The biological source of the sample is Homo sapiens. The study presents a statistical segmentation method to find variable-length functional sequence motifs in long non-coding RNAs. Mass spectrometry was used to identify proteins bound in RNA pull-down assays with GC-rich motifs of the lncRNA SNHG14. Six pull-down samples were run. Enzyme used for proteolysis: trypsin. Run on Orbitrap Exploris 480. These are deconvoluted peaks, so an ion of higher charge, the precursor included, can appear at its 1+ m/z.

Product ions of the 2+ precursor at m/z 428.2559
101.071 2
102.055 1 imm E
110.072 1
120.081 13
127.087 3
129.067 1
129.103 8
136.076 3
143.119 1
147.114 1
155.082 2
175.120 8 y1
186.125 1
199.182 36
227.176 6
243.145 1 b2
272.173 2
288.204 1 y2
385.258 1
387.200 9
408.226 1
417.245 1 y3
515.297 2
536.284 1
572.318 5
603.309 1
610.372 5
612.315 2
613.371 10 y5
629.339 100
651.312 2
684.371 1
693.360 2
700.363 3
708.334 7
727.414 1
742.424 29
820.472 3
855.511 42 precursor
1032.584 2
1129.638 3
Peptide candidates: {"NKPVELR": "85%"}
PTMs: none
Elemental formula: C37H66N12O11
Precursor error: -0.2 ppm
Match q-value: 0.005
Taxon: Homo sapiens
Observed mass: 854.497 Da
Order not shown by the fragments: N1-K2, P3-V4